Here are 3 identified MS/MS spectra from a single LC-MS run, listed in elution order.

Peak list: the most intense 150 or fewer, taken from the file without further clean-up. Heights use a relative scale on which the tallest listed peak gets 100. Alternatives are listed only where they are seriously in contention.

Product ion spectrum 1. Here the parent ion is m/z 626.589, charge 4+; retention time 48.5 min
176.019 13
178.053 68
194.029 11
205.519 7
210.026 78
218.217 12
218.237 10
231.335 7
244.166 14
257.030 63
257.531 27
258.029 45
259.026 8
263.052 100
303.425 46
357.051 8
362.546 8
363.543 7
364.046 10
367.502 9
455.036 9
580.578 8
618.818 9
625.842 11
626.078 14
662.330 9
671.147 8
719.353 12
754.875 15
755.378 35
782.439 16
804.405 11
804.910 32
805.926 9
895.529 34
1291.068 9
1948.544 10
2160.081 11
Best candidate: KLTVQPDIVANSPSTSHREPTPK with an M+1 precursor
How sure: 0.90
Protein: histone acetyltransferase (Dvir\GJ21898, B4LPD8)
Residues whose order the peaks leave open: K1-T3, V4-D7, P13-T21, P22-K23
Identified fragments: 244.166 = y2, 618.818 = y11++, 662.330 = y12++, 719.353 = y13++, 754.875 = y14++, 804.405 = y15++, 2160.081 = y20, 782.439 = b7, 895.529 = b8, 755.378 = y14++ isotope, 804.910 = y15++ isotope

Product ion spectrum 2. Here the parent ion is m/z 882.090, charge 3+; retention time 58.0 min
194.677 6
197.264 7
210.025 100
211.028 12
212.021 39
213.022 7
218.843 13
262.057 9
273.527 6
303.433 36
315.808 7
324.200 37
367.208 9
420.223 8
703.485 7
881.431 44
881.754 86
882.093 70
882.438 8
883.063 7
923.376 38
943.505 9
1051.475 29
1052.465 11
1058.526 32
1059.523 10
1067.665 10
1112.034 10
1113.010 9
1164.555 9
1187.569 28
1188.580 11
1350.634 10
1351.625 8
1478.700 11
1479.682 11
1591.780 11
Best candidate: RLQAEMTLDEYQIKGSEDDWSK with an M+2 precursor
How sure: 0.90
Protein: RNA cytidine acetyltransferase (Dvir\GJ15181, B4MD85)
Residues whose order the peaks leave open: R1-L8, G15-D19, W20-K22
Identified fragments: 420.223 = y3, 923.376 = y8, 1051.475 = y9, 1164.555 = y10, 943.505 = b8, 1058.526 = b9, 1187.569 = b10, 1350.634 = b11, 1478.700 = b12, 1591.780 = b13, 1112.034 = b19++, 1059.523 = b9 isotope, 1188.580 = b10 isotope, 1351.625 = b11 isotope

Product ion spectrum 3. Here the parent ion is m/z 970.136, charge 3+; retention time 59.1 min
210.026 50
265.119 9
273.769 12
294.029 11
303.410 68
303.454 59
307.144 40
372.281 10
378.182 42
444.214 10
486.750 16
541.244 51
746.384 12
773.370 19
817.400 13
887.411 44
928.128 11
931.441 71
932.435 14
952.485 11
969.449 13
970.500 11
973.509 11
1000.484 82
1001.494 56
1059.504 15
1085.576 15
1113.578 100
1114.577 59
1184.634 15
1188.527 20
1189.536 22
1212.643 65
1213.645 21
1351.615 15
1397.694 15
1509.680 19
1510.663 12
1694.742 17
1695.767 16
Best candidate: LC[Carbamidomethyl]RVEDNIIVGQGTYEQGGYIYAC[Carbamidomethyl]K with an M+2 precursor
How sure: 0.99
Protein: Exosome complex component CSL4 (Dvir\GJ14547, B4LV32)
Residues whose order the peaks leave open: L1-V4, E5-D6, G11-Q12, G13-T14, Y20-I21, C24-K25
Identified fragments: 307.144 = y2, 378.182 = y3, 541.244 = y4, 817.400 = y6, 931.441 = y8, 1059.504 = y9, 1188.527 = y10, 1351.615 = y11, 1509.680 = y13, 1694.742 = y15, 1189.536 = y21++, 773.370 = b6, 887.411 = b7, 444.214 = b7++, 1000.484 = b8, 1113.578 = b9, 1212.643 = b10, 1397.694 = b12, 1085.576 = a9, 265.119 = internal-TY, 1001.494 = b8 isotope, 1114.577 = b9 isotope, 1213.645 = b10 isotope

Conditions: The material is from Drosophila virilis. FLAG pull-down; on-bead trypsin digestion, reduction, alkylation, desalting; Ultimate 3000 nanoLC, 15 cm ReproSil C18-AQ column, 50-min acetonitrile gradient; Q Exactive HF, data-dependent top-10 acquisition, label-free. The sample: treatment: FLAG-only control pull-down; extract: anti-FLAG affinity purification, on-bead tryptic digest. Cleavage enzyme: trypsin. Note that the data were acquired on Q Exactive HF with HCD fragmentation.